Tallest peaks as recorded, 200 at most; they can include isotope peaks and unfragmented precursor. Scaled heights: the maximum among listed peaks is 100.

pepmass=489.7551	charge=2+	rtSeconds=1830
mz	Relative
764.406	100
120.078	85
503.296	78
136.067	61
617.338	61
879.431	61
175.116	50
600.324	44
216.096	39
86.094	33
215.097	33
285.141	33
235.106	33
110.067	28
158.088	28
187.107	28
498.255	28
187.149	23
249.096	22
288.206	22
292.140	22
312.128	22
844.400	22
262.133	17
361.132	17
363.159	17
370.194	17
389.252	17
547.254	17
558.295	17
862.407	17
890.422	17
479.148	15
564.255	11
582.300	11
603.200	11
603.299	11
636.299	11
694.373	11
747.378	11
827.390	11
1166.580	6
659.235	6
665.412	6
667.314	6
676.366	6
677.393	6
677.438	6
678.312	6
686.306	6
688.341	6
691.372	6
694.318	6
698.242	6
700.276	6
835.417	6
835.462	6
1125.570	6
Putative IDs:
* VDFSGGQLR [0.99]
Calculated monoisotopic mass: 977.4930 Da
Mass error: +2.7 ppm
Matched intensity: 46%
Backbone bonds with an ion: 5 of 8
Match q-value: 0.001
Order not fixed by the main ion series: S4-Q7
Peak identities:
y1: 175.12
y2: 288.21
y6: 617.34
y7: 764.41
y8: 879.43
b2: 215.10
y1-NH3: 158.09
y6-NH3: 600.32
y7-NH3: 747.38
y8-NH3: 862.41
a2: 187.11
int FS: 235.11
Imm-L/I: 86.09
Imm-F: 120.08

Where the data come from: Phosphoproteomic-style LC-MS/MS runs of what is probably Klebsiella pneumoniae, with peptides enriched by hydroxy acid-modified metal oxide chromatography (HAMMOC). Runs include enriched samples, a precipitate fraction and a magA-labelled sample set, each in duplicate. Proteins were subjected to digestion with trypsin.